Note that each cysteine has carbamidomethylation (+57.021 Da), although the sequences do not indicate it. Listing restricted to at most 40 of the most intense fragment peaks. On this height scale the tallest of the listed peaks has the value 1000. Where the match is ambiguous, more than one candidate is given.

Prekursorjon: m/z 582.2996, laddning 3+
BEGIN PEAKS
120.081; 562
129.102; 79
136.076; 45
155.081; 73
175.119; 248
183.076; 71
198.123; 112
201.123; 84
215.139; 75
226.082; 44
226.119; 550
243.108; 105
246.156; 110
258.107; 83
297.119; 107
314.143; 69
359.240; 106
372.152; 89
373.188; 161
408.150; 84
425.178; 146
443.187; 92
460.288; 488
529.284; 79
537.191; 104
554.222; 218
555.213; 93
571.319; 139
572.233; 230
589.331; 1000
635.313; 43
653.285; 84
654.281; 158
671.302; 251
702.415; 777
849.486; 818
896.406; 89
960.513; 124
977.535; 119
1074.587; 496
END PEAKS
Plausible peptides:
1. EANQEVPQFLETIAR: very strong
Mods: none
Calculated monoisotopic mass: 1743.8792 Da
Precursor mass error: -1.3 ppm
Cleavages seen: 11 of 14
Observed mass: 1743.877 Da
Stretches of unproven order: E1-Q4
Peak labels:
* 589.33 = y5
* 849.49 = y7
* 702.42 = y6
* 120.08 = imm(F)
* 226.12 = internal PQ
* 1074.59 = y9
* 460.29 = y4
* 671.30 = b6
* 175.12 = y1
* 572.23 = b5
* 554.22 = b5-H2O
* 373.19 = internal PQF
* 654.28 = b6-NH3
* 425.18 = b4-H2O
* 571.32 = y5-H2O
* 960.51 = y8-NH3
* 977.54 = y8
* 198.12 = internal PQ-CO
* 246.16 = y2
* 297.12 = b3-H2O
* 359.24 = y3
* 243.11 = internal NQ
* 555.21 = b5-NH3
* 443.19 = b4
* 896.41 = b8
* 372.15 = internal NQE
* 653.29 = b6-H2O
* 258.11 = internal QE
* 529.28 = y9-NH3²⁺
* 215.14 = internal TI
* 183.08 = b2-H2O
* 314.14 = internal ANQ

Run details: The sample was sourced from Verticillium dahliae JR2. Experimental condition: strain: JR2; material: mycelium; medium: simulated xylem medium; time: 2 days; extract: GFP pull-down eluate. Protein cleavage by trypsin. Recorded on Q Exactive HF. These are deconvoluted peaks, so an ion of higher charge, the precursor included, can appear at its 1+ m/z.